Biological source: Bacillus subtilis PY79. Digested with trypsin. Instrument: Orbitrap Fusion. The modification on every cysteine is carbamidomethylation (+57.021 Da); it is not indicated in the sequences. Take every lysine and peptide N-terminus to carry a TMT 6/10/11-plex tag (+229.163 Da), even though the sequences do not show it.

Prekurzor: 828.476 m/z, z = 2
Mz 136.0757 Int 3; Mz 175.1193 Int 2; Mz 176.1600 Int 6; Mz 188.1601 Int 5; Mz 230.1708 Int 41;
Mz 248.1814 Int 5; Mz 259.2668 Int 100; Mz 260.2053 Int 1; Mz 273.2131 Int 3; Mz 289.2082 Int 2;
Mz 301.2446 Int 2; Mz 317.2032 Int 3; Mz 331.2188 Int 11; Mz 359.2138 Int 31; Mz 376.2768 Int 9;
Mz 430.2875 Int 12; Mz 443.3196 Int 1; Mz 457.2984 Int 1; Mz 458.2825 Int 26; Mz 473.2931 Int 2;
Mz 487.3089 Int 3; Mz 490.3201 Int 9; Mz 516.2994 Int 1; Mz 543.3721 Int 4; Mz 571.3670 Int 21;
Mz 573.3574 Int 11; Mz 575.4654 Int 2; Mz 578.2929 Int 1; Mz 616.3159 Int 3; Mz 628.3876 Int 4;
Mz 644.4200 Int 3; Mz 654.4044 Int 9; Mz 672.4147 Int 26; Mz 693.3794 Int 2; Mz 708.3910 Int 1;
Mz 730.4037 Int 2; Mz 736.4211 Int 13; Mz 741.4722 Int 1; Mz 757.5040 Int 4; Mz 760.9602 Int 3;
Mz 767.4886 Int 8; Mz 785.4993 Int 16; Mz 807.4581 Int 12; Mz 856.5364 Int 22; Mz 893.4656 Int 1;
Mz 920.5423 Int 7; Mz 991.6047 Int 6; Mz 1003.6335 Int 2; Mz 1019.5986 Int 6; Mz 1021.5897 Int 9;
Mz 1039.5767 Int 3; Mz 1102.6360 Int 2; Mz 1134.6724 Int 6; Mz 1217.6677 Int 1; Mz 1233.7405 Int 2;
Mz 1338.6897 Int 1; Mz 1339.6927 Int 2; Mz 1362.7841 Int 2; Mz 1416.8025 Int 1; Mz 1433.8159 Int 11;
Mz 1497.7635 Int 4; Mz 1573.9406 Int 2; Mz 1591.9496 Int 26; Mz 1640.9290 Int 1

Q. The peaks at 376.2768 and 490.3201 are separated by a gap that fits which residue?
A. Observed 114.0433, residue mass 114.0429, matched to asparagine (N).

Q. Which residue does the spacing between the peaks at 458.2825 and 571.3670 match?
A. Gap 113.0845: leucine or isoleucine (L/I), residue mass 113.0841.

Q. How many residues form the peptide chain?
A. A total of 10 residues.

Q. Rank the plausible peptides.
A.
- EVLTLAYM(+15.99)NK, probability 0.99

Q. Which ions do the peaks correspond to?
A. 136.0757 is immonium Y, 230.1708 is tag ion, 331.2188 is a1, 359.2138 is b1, 376.2768 is y1, 430.2875 is a2, 458.2825 is b2, 473.2931 is y2-NH3, 490.3201 is y2, 543.3721 is a3, 571.3670 is b3, 573.3574 is y3-CH4SO, 644.4200 is a4, 654.4044 is b4-H2O, 672.4147 is b4, 736.4211 is y4-CH4SO, 757.5040 is a5, 767.4886 is b5-H2O, 785.4993 is b5, 807.4581 is y5-CH4SO, 856.5364 is b6, 920.5423 is y6-CH4SO, 991.6047 is a7, 1019.5986 is b7, 1021.5897 is y7-CH4SO, 1102.6360 is b8-CH4SO, 1134.6724 is y8-CH4SO, 1233.7405 is y9-CH4SO

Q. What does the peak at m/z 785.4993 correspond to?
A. m/z 785.4993: b5, the first 5 residues (EVLTL), charge 1+.